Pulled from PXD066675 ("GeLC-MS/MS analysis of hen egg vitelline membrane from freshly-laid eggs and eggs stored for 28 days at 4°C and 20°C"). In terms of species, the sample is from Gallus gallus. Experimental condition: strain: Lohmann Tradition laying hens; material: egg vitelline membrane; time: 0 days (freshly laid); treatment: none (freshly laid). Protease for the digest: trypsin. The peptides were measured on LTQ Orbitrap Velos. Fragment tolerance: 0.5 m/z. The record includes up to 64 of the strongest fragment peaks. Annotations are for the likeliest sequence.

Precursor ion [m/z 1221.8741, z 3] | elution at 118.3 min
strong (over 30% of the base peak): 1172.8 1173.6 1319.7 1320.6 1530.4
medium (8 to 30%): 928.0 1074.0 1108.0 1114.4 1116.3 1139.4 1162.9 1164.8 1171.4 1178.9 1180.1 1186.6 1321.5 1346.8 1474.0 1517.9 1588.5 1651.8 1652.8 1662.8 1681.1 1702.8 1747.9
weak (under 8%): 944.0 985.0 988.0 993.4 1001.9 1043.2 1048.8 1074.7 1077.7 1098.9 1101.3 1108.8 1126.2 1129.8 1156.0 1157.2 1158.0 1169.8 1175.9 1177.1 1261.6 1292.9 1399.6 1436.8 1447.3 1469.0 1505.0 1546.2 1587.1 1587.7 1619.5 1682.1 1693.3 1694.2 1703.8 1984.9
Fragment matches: 1346.8 is y11+; 1505.0 is y13+; 1447.3 is y24++; 1172.8 is b11+; 1319.7 is b12+; 1517.9 is b14+; 1681.1 is b15+; 1651.8 is b29++; 1320.6 is b12+ M+1; 1682.1 is b15+ M+1
Peptide call: AVGLSEDVTHYFPTYGFC(+57.02)DSADDFHILDETEL
Probability correct: 90%
Lower-ranked matches: -
Modified residues: carbamidomethylation on C18
Matched intensity: 26%
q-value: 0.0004
Source protein: Complement C8 gamma chain (C8G, A0A8V1AKH4)
Location: 259-290
Taxon: Gallus gallus
Measured neutral mass: 3662.600 Da
Order taken from the database: A1-V8, T9-Y11, P13-T14, G16-D19, S20-A21, D22-E29, T30-L32